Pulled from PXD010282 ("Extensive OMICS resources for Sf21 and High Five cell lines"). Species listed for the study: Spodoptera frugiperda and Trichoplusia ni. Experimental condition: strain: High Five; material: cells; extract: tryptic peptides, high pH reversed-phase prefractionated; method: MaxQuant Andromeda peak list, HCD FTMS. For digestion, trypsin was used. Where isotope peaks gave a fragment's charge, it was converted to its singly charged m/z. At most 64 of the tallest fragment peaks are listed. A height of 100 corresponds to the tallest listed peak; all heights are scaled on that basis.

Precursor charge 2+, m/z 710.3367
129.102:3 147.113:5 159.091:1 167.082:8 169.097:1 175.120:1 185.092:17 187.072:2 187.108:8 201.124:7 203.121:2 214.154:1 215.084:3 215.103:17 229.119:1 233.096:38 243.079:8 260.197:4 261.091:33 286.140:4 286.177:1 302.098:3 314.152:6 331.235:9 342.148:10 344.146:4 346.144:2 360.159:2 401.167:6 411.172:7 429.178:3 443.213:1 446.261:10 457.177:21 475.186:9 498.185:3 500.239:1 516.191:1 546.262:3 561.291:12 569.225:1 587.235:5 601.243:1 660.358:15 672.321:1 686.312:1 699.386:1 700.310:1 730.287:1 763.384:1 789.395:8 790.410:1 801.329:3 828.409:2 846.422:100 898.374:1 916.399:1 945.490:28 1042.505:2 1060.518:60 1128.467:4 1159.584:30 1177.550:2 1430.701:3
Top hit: EMVDVGEVDDALK, high, 99%
Modified residues: none
Formula: C59H98N14O24S
Monoisotopic mass: 1418.6599 Da
Species: Trichoplusia ni
Observed mass: 1418.659 Da
Stretches of unproven order: E1-M2
Fragment ions: 846.422 y8 | 1060.518 y10 | 233.096 a2 | 261.091 b2 | 1159.584 y11 | 945.490 y9 | 457.177 b4-H2O | 215.103 VD internal | 660.358 y6 | 561.291 y5 | 342.148 b3-H2O | 446.261 y4 | 475.186 b4 | 331.235 y3 | 789.395 y7 | 187.108 VD-CO internal | 243.079 b2-H2O | 201.124 EV-CO internal | 401.167 DVGE internal | 147.113 y1 | 344.146 EVD internal | 286.140 VGE internal | 260.197 y2 | 302.098 DDA internal | 129.102 y1-H2O | 1042.505 y10-H2O | 346.144 MVD internal | 360.159 b3 | 187.072 GE internal | 828.409 y8-H2O | 229.119 EV internal